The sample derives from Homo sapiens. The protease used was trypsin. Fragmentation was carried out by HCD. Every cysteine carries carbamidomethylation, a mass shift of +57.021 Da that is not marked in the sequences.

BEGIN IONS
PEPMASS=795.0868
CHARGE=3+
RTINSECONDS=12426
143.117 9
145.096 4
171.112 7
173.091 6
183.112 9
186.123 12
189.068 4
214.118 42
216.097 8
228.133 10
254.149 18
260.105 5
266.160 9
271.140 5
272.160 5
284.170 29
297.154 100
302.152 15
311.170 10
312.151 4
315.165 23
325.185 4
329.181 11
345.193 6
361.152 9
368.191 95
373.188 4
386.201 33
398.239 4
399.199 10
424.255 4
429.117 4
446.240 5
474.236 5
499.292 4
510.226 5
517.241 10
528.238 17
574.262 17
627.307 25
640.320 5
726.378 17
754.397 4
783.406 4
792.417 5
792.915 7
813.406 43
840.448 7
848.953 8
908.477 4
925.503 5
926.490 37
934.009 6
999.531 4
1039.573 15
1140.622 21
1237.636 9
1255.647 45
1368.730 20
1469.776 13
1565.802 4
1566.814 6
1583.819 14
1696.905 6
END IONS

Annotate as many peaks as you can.
y2 at 284.170, y3 at 399.199, y4 at 528.238, y5 at 627.307, y6 at 726.378, y7 at 813.406, y8 at 926.490, y9 at 1039.573, y10 at 1140.622, y11 at 1255.647, y12 at 1368.730, y13 at 1469.776, y14 at 1583.819, y14(2+) at 792.417, y15 at 1696.905, y15(2+) at 848.953, y17(2+) at 934.009, y18(2+) at 999.531, b2 at 214.118, b3 at 315.165, b4 at 386.201, b5 at 517.241, b6 at 574.262, y2-H2O at 266.160, y4-H2O at 510.226, y8-H2O at 908.477, y11-H2O at 1237.636, y14-H2O at 1565.802, y14-H2O(2+) at 783.406, y15-NH3(2+) at 840.448, y17-NH3(2+) at 925.503, b3-H2O at 297.154, b4-H2O at 368.191, a2 at 186.123, int. GI-CO at 143.117, int. TA-CO at 145.096, int. GI at 171.112, int. TA at 173.091, int. MG at 189.068, int. NT at 216.097, int. LN at 228.133, int. VTA-H2O at 254.149, int. AMG at 260.105, int. VTA at 272.160, int. MGI at 302.152, int. LNT-H2O at 311.170, int. LNT at 329.181, int. TAMG at 361.152, int. AMGI at 373.188, int. GILN at 398.239, y14(2+) M+1 at 792.915, y14-H2O M+1 at 1566.814

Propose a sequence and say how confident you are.
[Carbamyl]-AVTAMGILNTIDTLLSVVEDHK
Estimated confidence: 99%
Lower-ranked matches: none

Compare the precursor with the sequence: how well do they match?
Theoretical m/z = 795.0894, thus error = -3.3 ppm.

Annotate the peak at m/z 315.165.
The ion b3 accounts for m/z 315.165: the first 3 residues (AVT), charge 1+.